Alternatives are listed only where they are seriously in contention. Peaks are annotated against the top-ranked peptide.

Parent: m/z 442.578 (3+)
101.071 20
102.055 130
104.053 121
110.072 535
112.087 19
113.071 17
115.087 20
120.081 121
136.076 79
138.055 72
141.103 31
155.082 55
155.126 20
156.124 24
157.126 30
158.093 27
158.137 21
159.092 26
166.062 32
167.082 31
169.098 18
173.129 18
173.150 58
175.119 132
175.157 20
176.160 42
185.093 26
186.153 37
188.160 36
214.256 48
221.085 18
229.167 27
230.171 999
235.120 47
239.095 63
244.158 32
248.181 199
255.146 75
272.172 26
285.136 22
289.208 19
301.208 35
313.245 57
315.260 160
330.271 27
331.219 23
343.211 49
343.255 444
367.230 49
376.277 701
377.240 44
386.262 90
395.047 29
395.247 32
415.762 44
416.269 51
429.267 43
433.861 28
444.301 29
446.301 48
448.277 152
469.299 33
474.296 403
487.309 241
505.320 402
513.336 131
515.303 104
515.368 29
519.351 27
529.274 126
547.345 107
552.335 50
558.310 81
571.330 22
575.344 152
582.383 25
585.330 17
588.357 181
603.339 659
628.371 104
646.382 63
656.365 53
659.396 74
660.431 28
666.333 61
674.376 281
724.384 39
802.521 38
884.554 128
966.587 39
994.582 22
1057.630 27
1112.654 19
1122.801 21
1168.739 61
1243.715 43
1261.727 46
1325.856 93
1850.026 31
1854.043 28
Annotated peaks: 102.055 -> immonium E, 104.053 -> immonium M, 230.171 -> whole tag, 244.158 -> y2-H2O^2+, 315.260 -> a1, 343.255 -> b1, 376.277 -> y1, 446.301 -> a2, 474.296 -> b2, 487.309 -> y2-H2O, 505.320 -> y2, 575.344 -> a3, 585.330 -> b3-H2O, 588.357 -> y3-CH4SO, 603.339 -> b3, 646.382 -> a4, 656.365 -> b4-H2O, 659.396 -> y4-CH4SO, 674.376 -> b4
Interpretation: [+229.1629]-IMEAM[+15.9949]EK[+229.1629] (confidence 99%)
Mods: a TMT 6/10/11-plex tag on the N-terminus, oxidation on M5 and a TMT 6/10/11-plex tag on K7; Monoisotopic mass: 1324.7136 Da; Protein: Peptidyl-prolyl cis-trans isomerase NIMA-interacting 4 (PIN4, Q9Y237); Species: Homo sapiens; Order taken from the database: none

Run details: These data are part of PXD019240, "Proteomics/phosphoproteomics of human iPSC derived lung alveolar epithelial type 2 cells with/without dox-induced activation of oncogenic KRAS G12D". Organism(s): Homo sapiens. Conditions of this sample: strain: iPSC line with NKX2-1 GFP and SFTPC tdTomato reporters; material: iPSC-derived alveolar epithelial type 2 cells; genotype: doxycycline-inducible KRAS G12D in AAVS1; extract: whole proteome; tmt mix: doxycycline vs vehicle. Protein digestion was performed with trypsin. Instrument of acquisition: Q Exactive HF-X. Fragments with a clear isotope pattern were recalculated as singly charged ions.